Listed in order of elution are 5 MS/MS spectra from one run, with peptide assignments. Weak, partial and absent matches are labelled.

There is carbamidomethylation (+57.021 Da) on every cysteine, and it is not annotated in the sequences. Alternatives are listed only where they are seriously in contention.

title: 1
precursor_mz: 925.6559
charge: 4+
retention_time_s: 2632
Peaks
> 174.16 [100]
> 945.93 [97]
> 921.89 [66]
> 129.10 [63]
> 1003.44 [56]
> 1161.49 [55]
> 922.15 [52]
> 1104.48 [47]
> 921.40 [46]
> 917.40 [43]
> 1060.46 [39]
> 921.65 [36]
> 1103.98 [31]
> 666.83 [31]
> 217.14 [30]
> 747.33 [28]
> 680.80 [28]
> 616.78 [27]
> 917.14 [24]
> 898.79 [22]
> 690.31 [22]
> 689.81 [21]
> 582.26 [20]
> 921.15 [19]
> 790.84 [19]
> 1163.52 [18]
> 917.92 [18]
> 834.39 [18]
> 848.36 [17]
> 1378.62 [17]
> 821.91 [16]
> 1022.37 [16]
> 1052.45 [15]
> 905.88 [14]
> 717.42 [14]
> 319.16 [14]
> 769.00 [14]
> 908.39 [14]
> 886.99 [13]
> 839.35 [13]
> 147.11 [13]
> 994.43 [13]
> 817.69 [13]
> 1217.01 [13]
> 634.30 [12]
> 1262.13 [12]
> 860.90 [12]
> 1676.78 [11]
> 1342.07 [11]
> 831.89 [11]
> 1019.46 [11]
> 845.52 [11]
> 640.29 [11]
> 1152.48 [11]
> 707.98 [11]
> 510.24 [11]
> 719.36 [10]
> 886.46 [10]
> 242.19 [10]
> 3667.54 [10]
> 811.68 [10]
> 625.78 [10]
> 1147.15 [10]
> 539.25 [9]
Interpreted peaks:
y(1) 147.11
y(11)^2+ 666.83
y(14)^2+ 831.89
y(18)^2+ 945.93
y(19)^2+ 1003.44
y(20)^2+ 1060.46
y(21)^2+ 1103.98
b(6) 719.36
b(7) 834.39
b(9) 1019.46
b(9)^2+ 510.24
b(11) 1163.52
b(11)^2+ 582.26
b(12)^2+ 625.78
b(13) 1378.62
b(13)^2+ 689.81
y(1)-H2O 129.10
y(19)-H2O^2+ 994.43
y(22)-NH3^2+ 1152.48
b(12)-H2O^2+ 616.78
b(13)-H2O^2+ 680.80
a(2) 217.14
prec-NH3^4+ 921.15
b(13)^2+ isotope 690.31
prec-NH3^4+ isotope 921.40
prec-NH3^4+ 2nd isotope 921.65
prec-NH3^4+ 3rd isotope 921.89
y(21)^2+ isotope 1104.48
Peptide matches:
1) MISHLHDGQGSSQNSNN[Deamidated]GGGGSQDYFERPTSGTFK with an M+1 precursor, probability 90%
Mods: deamidation on N17
Theoretical neutral mass: 3697.6088 Da

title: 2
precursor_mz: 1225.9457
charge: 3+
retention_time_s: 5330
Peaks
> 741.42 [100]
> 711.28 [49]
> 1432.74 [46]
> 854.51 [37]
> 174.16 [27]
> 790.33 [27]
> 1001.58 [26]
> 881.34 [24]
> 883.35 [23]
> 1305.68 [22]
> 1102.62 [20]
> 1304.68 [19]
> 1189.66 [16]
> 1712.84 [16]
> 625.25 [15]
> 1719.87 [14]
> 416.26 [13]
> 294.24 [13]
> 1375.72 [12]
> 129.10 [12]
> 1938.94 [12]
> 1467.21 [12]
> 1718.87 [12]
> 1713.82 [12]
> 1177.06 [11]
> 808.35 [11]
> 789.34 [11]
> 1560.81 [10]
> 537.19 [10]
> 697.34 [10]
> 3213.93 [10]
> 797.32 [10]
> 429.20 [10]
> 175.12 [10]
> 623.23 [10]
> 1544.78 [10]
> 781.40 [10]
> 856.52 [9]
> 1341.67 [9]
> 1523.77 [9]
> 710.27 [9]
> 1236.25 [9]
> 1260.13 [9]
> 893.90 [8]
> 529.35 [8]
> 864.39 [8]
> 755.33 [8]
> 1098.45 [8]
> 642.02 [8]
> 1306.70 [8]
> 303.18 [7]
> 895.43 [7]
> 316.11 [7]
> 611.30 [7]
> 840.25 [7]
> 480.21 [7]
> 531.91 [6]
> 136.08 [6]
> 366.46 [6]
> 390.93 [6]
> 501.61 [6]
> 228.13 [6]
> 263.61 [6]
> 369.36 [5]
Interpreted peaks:
y(1) 175.12
y(2) 303.18
y(3) 416.26
y(4) 529.35
y(6) 741.42
y(7) 854.51
y(8) 1001.58
y(9) 1102.62
y(10) 1189.66
y(11) 1304.68
y(12) 1375.72
y(13) 1432.74
y(14) 1560.81
y(16) 1718.87
b(3) 316.11
b(4) 429.20
b(12) 1341.67
b(15) 1712.84
b(28)^2+ 1467.21
b(6)-H2O 611.30
b(23)-NH3^2+ 1177.06
y(11) isotope 1305.68
y(16) isotope 1719.87
Peptide matches:
1) EEGISLISLFDHEEIGSVSAQGADSTFLPDIIQR with an M+2 precursor, probability 75%
2) EEGISLISLFDHEEIGSVSAQ[Deamidated]GADSTFLPDIIQR with an M+1 precursor, probability 25%

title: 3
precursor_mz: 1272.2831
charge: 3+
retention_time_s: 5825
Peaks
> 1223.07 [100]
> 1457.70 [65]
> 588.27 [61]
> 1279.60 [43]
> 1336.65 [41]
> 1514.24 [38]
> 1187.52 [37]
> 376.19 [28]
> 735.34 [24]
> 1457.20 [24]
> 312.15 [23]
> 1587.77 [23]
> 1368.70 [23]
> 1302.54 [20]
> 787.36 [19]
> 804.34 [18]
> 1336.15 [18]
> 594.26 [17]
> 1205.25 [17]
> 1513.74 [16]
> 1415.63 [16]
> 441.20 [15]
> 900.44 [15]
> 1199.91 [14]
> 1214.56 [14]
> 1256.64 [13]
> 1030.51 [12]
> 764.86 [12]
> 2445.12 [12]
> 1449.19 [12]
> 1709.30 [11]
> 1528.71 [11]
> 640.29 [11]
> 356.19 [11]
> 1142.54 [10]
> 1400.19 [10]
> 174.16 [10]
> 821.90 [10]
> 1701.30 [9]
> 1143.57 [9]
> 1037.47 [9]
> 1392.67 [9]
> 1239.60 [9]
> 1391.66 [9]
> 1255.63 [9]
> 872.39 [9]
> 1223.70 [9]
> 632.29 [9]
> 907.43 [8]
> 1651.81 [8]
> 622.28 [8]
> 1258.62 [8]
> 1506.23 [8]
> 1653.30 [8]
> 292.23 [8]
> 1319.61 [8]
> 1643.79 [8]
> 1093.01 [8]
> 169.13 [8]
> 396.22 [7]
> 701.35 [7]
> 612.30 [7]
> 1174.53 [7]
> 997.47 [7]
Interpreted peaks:
y(3) 376.19
y(5) 588.27
y(6) 735.34
y(7) 872.39
y(11) 1187.52
y(11)^2+ 594.26
y(12) 1302.54
y(13) 1415.63
y(14) 1528.71
y(14)^2+ 764.86
y(20)^2+ 1093.01
y(21)^2+ 1174.53
y(22) 2445.12
y(22)^2+ 1223.07
y(23)^2+ 1279.60
y(24)^2+ 1336.15
y(25)^2+ 1400.19
y(26)^2+ 1457.20
y(27)^2+ 1513.74
y(29)^2+ 1651.81
y(30)^2+ 1709.30
y(32)^3+ 1205.25
b(5) 396.22
b(7) 640.29
b(8) 787.36
b(9) 900.44
b(11) 1142.54
b(12) 1255.63
b(13) 1368.70
y(22)-NH3^2+ 1214.56
y(25)-NH3^2+ 1391.66
b(7)-H2O 622.28
b(31)-NH3^2+ 1653.30
a(7) 612.30
int(PVD) 312.15
int(INQ) 356.19
int(PVDE) 441.20
int(PYLEE) 632.29
int(PVDEFI) 701.35
b(12) isotope 1256.64
y(24)^2+ isotope 1336.65
y(26)^2+ isotope 1457.70
y(27)^2+ isotope 1514.24
Peptide matches:
1) AGAPVDEFINQLLPYLEEGDIIIDGGNSHFPDSNR with an M+2 precursor, probability 99%
Mods: none
Theoretical neutral mass: 3811.8329 Da

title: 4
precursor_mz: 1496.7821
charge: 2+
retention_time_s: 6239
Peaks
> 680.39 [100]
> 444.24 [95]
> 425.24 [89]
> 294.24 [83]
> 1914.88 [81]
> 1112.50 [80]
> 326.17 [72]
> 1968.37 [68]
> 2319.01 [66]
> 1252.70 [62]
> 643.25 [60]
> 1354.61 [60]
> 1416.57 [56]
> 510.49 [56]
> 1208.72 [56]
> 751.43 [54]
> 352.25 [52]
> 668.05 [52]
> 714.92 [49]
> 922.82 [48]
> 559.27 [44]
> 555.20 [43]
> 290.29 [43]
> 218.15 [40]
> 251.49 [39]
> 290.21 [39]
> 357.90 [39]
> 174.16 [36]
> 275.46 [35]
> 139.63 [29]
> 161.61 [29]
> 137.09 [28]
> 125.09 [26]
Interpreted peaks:
y(2) 218.15
y(4) 444.24
y(5) 559.27
y(10) 1112.50
b(7) 680.39
Peptide matches:
1) VGVPIDVVALINDTTGTLVASMYTDPEAK with an M+3 precursor, probability 55%
2) other, probability 45%

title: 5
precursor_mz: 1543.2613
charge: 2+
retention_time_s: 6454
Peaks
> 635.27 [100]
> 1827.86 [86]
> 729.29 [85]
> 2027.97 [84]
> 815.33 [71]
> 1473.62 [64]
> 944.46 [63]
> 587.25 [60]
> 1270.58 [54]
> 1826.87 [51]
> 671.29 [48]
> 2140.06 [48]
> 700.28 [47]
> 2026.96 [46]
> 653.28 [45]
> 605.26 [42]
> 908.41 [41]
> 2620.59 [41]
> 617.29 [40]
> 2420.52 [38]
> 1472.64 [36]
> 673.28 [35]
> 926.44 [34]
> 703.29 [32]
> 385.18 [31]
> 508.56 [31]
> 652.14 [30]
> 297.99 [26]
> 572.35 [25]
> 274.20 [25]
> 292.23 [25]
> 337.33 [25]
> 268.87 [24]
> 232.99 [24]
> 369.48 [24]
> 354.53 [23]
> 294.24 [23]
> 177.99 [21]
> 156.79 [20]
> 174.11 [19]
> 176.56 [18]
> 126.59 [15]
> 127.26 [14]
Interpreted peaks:
y(5) 617.29
y(8) 908.41
y(11) 1270.58
y(13) 1472.64
y(17) 1826.87
y(19) 2026.96
y(20) 2140.06
b(9) 944.46
b(7)-H2O 700.28
b(9)-H2O 926.44
y(19) isotope 2027.97
Peptide matches:
1) ESVESADLILSIGALLSDFNTGSFSYGYK with an M+2 precursor, probability 90%
Mods: none
Theoretical neutral mass: 3082.5023 Da

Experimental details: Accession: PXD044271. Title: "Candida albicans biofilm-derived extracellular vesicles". Derived from Candida albicans. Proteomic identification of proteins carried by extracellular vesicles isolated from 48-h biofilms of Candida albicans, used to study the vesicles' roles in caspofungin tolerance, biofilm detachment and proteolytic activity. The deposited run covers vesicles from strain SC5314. Biofilm EVs (20 µg protein) lysed in SDS with sonication, TCA precipitated, SP3 bead cleanup, DTT/IAA, Trypsin/Lys-C digestion; nanoLC (PepMap C18) coupled to Q Exactive, data-dependent MS/MS, Mascot search against Swiss-Prot Fungi. Recorded for this sample: strain: SC5314; material: biofilm-derived extracellular vesicles; medium: RPMI 1640 with HEPES; time: 48 h biofilm growth. The protease used was trypsin. Instrument = Q Exactive HF.